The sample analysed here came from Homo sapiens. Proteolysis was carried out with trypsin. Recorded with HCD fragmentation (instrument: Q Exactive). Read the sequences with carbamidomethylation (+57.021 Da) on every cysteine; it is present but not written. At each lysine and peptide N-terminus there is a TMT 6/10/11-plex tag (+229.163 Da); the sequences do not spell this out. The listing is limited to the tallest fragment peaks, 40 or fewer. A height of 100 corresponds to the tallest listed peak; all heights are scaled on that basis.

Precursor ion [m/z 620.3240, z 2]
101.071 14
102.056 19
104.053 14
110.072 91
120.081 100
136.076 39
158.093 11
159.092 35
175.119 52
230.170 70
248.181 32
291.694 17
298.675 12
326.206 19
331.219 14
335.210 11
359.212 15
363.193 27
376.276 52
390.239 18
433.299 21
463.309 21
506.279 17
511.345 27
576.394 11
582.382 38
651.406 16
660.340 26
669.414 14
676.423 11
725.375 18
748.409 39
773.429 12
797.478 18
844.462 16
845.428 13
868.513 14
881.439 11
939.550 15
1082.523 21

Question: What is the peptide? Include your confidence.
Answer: EFIEMWR (confidence 85%)

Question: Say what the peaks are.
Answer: {"102.056": "Imm-E", "104.053": "Imm-M", "120.081": "Imm-F", "158.093": "y1-NH3", "159.092": "Imm-W", "175.119": "y1", "230.170": "intact tag", "331.219": "a1", "359.212": "b1", "506.279": "b2", "748.409": "b4", "881.439": "y6"}

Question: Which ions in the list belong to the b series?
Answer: b1, b2 and b4.

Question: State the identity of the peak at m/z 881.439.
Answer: m/z 881.439 is assigned as y6, that is, the last 6 residues (FIEMWR), charge 1+.

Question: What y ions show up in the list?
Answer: y1 and y6.

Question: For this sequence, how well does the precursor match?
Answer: m/z calculated: 620.3233. Resulting error: +1.1 ppm.